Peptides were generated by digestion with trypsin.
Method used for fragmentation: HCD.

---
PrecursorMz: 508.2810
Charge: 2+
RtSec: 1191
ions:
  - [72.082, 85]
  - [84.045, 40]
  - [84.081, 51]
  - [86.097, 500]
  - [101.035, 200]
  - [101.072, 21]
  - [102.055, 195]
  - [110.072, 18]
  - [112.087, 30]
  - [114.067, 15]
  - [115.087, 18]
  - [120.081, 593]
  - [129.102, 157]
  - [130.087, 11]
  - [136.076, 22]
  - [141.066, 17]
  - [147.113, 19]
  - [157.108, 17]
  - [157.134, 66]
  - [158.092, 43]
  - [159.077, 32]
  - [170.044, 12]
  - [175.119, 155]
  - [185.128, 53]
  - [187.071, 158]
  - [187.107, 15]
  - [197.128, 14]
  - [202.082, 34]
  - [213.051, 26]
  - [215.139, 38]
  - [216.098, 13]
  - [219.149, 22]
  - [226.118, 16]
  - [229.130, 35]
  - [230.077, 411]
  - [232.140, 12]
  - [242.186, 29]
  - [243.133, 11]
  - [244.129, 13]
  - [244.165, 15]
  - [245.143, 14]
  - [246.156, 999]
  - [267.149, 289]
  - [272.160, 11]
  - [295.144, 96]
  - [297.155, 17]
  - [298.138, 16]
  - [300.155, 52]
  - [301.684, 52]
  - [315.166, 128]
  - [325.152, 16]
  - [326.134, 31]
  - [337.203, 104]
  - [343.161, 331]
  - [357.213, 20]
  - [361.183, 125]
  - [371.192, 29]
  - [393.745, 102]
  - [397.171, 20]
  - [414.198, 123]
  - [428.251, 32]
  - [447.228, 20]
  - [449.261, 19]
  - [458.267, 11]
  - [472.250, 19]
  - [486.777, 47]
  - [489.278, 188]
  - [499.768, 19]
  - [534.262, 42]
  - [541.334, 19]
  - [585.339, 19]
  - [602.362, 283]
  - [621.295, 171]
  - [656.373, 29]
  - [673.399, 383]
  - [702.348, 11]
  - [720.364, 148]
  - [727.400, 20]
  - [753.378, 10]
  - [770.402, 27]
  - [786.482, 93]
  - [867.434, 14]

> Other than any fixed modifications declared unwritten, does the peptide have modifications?
Yes. Present: carbamylation on the N-terminus.

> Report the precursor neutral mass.
1014.547 Da = 2 × (m/z − 1.00728).

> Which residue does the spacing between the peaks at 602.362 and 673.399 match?
The gap amounts to 71.037; the matching residue is alanine (A) at residue mass 71.037.

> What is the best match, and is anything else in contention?
(+43.01)-GELALKDAR, firm, 99%

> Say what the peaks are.
84.045 → E-H2O immonium
84.081 → K-NH3 immonium
86.097 → L/I immonium
101.035 → b1+
102.055 → E immonium
112.087 → R-NH3 immonium
157.108 → y1-H2O+
157.134 → LA-CO internal
158.092 → y1-NH3+
159.077 → DA-CO internal
175.119 → y1+
185.128 → LA internal
187.071 → DA internal
202.082 → a2+
215.139 → EL-CO internal
229.130 → y2-NH3+
230.077 → b2+
242.186 → LK internal
243.133 → EL internal
244.129 → KD internal
245.143 → y4++
246.156 → y2+
301.684 → y5++
315.166 → a3+
325.152 → b3-H2O+
337.203 → y6++
343.161 → b3+
357.213 → LKD internal
361.183 → y3+
393.745 → y7++
414.198 → b4+
428.251 → ALKD internal
449.261 → y8-H2O++
458.267 → y8++
472.250 → y4-NH3+
489.278 → y4+
499.768 → prec-NH3++
585.339 → y5-NH3+
602.362 → y5+
656.373 → y6-NH3+
673.399 → y6+
753.378 → b7-NH3+
770.402 → b7+
786.482 → y7+

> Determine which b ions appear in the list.
b1, b2, b3, b4 and b7.

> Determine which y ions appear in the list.
y1, y2, y3, y4, y5, y6, y7 and y8.